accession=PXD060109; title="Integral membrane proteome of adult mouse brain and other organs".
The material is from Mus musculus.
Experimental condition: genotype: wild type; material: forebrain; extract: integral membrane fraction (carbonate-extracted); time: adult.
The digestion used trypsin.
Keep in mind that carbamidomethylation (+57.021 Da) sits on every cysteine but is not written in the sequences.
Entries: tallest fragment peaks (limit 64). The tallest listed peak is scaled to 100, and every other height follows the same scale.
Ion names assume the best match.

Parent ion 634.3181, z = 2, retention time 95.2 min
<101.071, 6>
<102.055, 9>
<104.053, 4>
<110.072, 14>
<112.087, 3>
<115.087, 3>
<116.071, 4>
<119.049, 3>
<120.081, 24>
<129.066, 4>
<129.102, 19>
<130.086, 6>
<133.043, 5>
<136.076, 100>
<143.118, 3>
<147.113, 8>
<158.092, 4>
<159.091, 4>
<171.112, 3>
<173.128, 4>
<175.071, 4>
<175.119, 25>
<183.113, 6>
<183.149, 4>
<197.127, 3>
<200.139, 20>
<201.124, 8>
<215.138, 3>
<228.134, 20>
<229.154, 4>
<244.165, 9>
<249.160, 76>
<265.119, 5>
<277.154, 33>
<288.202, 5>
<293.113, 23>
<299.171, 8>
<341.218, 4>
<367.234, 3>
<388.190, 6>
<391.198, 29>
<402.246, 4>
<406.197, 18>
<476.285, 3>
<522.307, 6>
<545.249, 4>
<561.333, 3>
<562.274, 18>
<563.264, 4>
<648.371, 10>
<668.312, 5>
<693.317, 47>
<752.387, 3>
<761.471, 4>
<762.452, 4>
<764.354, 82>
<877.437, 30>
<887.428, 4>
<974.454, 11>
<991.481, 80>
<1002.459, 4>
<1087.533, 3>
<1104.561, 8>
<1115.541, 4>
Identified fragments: y1 at 175.119; y2 at 288.202; y3 at 402.246; y4 at 562.274; y5 at 693.317; y6 at 764.354; y7 at 877.437; y8 at 991.481; y9 at 1104.561; b2 at 277.154; b3 at 391.198; y1-NH3 at 158.092; y4-NH3 at 545.249; y8-NH3 at 974.454; y9-NH3 at 1087.533; a2 at 249.160; int(LN-CO) at 200.139; int(LN) at 228.134; int(NLA) at 299.171; int(LNL) at 341.218; M immonium at 104.053; R-NH3 immonium at 112.087; C(cam) immonium at 133.043; Y immonium at 136.076
Top candidate: YLNLAMCNLR - 0.99
Molecular formula: C54H90N16O15S2; Calculated mass: 1266.6213 Da; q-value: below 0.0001; Residues the ladder does not order: none